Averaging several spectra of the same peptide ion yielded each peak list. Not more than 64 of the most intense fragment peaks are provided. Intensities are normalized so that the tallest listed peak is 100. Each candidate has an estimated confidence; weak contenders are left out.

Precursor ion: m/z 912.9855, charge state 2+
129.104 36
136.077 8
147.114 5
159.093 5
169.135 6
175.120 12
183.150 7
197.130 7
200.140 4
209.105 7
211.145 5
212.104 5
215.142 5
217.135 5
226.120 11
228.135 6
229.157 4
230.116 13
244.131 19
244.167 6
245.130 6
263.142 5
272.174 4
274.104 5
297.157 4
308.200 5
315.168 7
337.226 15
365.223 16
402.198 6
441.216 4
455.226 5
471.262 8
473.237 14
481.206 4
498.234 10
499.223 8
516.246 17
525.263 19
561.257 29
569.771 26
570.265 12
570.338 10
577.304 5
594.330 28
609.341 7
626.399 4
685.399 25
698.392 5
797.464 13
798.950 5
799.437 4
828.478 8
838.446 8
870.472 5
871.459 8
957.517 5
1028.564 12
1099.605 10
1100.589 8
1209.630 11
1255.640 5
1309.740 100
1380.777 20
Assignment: [+43.0058]-SADKAPLAAEAMGIIAPR (confidence 0.65); or SADK[+43.0058]APLAAEAMGIIAPR (confidence 0.30)
Protein: Acetyl-coenzyme A carboxylase carboxyl transferase subunit alpha (accA, P0ABD5); Location: 240-257; Protein's organism: Escherichia coli
Identified fragments, taking the likeliest candidate: 175.120 -> y1; 272.174 -> y2; 626.399 -> y6; 828.478 -> y8; 957.517 -> y9; 1028.564 -> y10; 1099.605 -> y11; 1309.740 -> y13; 1380.777 -> y14; 516.246 -> b5; 498.234 -> b5-H2O; 499.223 -> b5-NH3; 315.168 -> internal ADK

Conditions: The sample comes from Escherichia coli. Ion dissociation was performed by HCD.